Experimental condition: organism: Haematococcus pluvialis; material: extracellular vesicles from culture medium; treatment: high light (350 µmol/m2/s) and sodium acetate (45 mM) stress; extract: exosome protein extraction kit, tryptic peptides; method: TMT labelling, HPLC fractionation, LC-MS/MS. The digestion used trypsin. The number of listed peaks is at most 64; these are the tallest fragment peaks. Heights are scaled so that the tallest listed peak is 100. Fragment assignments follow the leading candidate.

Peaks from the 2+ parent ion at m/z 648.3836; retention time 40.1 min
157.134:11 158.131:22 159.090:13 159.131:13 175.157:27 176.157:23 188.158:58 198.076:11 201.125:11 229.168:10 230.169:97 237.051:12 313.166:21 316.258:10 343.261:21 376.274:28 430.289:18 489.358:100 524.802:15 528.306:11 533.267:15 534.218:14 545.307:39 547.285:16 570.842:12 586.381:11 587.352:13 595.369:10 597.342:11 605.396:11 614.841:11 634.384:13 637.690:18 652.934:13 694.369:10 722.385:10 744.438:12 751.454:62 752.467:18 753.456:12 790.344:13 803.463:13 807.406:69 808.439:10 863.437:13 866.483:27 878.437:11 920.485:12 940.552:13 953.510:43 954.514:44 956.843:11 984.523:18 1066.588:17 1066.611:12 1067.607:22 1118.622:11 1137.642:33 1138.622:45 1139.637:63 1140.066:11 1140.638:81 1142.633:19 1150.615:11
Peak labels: y1 = 376.27, y2 = 489.36, y4 = 751.45, y5 = 866.48, y6 = 953.51, b1 = 343.26, b2 = 430.29, b3 = 545.31, b5 = 807.41, b6 = 920.49, y3-H2O = 586.38, y3-NH3 = 587.35, intact tag = 230.17, y6 isotope = 954.51
Interpretation: [TMT6plex]-ISDFDLK[TMT6plex] [probable, 85%]
Mods: a TMT 6/10/11-plex tag on the N-terminus and a TMT 6/10/11-plex tag on K7
Elemental formula: C54[13C]8H100N10[15N]2O17
Calculated mass: 1294.7538 Da
Precursor mass error: -0.9 ppm
Explained intensity: 39%
Backbone bonds with an ion: 5 of 6
Measured neutral mass: 1294.753 Da
Order not shown by the fragments: F4-D5